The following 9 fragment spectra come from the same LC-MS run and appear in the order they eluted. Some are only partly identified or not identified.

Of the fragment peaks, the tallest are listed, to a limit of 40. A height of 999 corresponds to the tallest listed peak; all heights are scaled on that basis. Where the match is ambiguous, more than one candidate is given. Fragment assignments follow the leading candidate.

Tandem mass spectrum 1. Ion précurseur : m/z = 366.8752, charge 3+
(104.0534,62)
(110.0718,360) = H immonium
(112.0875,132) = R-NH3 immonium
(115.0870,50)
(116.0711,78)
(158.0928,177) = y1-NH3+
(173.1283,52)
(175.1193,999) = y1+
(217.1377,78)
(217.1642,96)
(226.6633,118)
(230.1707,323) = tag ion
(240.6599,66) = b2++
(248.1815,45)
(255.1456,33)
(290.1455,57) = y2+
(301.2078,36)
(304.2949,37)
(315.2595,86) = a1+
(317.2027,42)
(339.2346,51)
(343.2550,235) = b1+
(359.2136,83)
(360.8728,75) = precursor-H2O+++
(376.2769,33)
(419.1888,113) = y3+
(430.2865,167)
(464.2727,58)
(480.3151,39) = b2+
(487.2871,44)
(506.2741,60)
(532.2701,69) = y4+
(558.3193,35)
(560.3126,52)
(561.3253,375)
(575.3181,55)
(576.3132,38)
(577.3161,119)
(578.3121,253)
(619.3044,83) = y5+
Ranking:
* [TMT6plex]-IHSLEDR - probable
* [TMT6plex]-LSHLEDR - outside chance
The fragments do not clearly separate these candidates.

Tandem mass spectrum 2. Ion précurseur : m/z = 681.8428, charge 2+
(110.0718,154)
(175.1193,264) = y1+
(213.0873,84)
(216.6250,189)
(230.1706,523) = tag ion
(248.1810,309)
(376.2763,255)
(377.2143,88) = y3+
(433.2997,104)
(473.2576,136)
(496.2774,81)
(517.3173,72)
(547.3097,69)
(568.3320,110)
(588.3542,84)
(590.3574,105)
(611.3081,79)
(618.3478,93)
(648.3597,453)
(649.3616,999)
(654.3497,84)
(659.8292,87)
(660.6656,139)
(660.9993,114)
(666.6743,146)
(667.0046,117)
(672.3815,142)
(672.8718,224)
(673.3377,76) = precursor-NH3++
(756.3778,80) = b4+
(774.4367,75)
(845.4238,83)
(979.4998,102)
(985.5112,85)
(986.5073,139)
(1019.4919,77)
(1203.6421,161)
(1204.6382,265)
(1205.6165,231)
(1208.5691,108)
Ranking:
* [TMT6plex]-SFYETETTR - probable

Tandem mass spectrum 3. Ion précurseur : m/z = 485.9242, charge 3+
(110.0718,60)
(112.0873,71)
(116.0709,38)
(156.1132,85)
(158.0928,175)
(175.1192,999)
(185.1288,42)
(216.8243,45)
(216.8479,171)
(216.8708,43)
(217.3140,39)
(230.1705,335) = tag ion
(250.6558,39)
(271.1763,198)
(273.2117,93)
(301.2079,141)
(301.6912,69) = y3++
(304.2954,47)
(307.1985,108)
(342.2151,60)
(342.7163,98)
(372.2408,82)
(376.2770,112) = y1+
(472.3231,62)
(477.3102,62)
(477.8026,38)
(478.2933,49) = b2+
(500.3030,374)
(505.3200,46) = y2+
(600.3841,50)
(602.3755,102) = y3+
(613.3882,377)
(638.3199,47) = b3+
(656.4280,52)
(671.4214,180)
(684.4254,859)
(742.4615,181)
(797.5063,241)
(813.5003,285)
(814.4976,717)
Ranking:
* [TMT6plex]-TFC[Carbamidomethyl]SEPEK[TMT6plex] - probable

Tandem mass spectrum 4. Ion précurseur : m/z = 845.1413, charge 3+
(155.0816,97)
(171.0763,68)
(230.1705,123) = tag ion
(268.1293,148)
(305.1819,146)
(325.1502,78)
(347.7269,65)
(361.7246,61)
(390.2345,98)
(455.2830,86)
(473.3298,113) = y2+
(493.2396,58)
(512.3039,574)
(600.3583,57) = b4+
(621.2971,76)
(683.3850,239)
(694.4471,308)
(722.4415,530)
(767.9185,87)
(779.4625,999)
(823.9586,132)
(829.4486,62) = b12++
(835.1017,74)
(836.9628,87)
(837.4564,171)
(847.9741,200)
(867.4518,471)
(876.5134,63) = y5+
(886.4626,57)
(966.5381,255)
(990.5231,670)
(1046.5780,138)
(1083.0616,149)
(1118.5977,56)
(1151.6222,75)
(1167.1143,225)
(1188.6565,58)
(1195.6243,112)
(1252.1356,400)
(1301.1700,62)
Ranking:
* [TMT6plex]-GVVDC[Carbamidomethyl]K[TMT6plex]PGEASVFQQPK[TMT6plex] - uncertain

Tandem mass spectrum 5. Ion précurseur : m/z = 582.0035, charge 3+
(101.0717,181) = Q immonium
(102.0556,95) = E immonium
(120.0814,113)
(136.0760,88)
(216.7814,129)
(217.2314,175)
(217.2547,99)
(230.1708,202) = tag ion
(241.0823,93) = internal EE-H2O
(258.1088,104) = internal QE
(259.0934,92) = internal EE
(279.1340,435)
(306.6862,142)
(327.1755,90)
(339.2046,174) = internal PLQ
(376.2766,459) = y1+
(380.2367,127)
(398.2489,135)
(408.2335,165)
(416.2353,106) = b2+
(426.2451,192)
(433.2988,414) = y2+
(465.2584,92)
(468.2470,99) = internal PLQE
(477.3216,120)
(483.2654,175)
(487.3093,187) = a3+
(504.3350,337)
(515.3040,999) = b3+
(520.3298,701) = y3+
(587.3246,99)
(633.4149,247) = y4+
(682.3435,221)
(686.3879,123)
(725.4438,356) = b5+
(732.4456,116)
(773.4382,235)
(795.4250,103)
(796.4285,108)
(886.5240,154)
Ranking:
* [TMT6plex]-DAVPLQEELSGK[TMT6plex] - secure

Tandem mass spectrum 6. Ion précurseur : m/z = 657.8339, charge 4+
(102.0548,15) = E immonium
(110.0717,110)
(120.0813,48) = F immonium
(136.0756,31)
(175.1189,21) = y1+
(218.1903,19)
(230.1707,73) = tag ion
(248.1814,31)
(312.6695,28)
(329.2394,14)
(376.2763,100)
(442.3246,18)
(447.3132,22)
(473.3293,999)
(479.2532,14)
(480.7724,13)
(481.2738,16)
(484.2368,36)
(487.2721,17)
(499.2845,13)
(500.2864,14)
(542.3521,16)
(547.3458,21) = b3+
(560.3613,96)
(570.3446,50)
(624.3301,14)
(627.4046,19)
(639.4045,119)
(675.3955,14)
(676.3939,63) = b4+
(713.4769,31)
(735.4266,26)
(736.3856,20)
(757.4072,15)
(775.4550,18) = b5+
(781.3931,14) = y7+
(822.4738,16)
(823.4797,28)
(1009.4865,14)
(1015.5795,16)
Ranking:
* [TMT6plex]-AFVEVNEEGTEAVAATGSTITM[Oxidation]R - uncertain

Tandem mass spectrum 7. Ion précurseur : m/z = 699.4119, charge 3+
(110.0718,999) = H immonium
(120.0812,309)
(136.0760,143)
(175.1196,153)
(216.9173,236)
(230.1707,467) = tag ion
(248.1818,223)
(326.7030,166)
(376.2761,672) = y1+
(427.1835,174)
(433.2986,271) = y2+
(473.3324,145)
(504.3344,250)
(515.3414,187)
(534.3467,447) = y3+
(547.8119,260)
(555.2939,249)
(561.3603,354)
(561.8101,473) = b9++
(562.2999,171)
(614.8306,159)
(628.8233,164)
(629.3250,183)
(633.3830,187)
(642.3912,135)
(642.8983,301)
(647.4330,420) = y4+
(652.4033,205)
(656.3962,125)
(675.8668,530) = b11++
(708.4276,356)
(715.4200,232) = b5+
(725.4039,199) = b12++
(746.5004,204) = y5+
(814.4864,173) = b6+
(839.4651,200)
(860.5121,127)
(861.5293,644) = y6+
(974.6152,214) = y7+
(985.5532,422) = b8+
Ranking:
* [TMT6plex]-SDIGLVGNHIDVLTGK[TMT6plex] - secure

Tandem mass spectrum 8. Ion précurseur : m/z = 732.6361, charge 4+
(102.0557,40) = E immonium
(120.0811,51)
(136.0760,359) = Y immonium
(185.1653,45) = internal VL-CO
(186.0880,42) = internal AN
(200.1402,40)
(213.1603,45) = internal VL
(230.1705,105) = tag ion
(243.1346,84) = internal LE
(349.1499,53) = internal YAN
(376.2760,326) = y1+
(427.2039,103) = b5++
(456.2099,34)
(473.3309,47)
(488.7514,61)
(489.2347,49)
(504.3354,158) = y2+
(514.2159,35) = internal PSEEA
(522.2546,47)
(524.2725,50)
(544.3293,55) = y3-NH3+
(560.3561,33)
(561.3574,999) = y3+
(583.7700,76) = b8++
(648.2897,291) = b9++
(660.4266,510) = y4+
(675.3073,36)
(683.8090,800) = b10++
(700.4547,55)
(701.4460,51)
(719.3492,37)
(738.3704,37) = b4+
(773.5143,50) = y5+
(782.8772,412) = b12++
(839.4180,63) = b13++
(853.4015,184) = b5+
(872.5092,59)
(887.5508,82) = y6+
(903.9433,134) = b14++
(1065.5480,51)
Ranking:
* [TMT6plex]-NHQEDPSEEAVVLEYANLVGQK[TMT6plex] - secure

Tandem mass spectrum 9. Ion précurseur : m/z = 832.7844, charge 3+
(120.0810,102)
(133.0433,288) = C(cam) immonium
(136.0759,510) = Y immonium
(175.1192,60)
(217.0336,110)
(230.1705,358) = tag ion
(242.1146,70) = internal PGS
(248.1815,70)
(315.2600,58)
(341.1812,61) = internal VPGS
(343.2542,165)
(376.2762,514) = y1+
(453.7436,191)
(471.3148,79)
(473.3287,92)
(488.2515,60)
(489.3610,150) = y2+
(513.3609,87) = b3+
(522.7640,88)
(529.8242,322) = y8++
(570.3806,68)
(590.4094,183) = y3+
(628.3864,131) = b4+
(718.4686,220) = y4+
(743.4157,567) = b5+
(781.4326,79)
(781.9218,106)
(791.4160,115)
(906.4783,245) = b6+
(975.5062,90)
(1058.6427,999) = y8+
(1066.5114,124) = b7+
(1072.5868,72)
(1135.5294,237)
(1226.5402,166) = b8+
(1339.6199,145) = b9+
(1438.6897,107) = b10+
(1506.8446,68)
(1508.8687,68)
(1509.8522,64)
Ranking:
* [TMT6plex]-ALVDDYC[Carbamidomethyl]C[Carbamidomethyl]LVPGSVQTLK[TMT6plex] - secure

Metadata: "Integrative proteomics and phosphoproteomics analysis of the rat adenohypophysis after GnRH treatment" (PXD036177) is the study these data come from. Species sampled: Rattus norvegicus. Recorded for this sample: material: adenohypophysis; multiplexed conditions: negative control and GnRH (gonadorelin) treated. The sample was digested using trypsin. Recorded with HCD fragmentation (instrument: Q Exactive HF).